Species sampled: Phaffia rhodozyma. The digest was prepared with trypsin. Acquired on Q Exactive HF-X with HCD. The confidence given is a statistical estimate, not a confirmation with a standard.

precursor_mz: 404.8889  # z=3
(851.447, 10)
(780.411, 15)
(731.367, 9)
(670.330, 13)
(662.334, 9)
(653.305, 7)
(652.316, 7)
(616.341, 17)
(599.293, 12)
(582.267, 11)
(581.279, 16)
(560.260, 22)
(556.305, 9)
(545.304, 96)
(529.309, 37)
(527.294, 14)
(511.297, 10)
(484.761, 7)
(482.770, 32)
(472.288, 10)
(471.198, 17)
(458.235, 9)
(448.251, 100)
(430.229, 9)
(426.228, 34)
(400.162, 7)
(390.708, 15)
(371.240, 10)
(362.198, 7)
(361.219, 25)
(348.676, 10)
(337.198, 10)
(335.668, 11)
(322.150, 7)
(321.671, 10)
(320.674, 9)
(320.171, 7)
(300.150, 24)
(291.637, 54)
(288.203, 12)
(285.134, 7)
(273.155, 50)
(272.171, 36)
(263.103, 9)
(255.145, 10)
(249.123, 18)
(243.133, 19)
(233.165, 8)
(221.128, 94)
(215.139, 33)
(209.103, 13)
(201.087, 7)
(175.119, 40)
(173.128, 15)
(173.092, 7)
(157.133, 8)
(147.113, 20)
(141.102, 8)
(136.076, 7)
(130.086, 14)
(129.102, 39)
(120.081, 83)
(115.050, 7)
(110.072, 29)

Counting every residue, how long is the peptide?
The peptide has 11 residues.

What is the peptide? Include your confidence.
TFLAGHRPGEK, firm, 99%

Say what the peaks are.
110.072 imm. H, 120.081 imm. F, 129.102 y1-H2O, 130.086 y1-NH3, 147.113 y1, 221.128 a2, 249.123 b2, 362.198 y6(2+), 390.708 y7(2+), 426.228 y8(2+), 430.229 y4, 482.770 y9(2+), 556.305 y10(2+), 780.411 y7, 851.447 y8
Likely interfering peptide: KAHFDAPSSVR (3+), giving 175.119 y1, 337.198 b3, 361.219 y3, 448.251 y4, 545.304 y5, 599.293 b5, 616.341 y6, 670.330 b6, 731.367 y7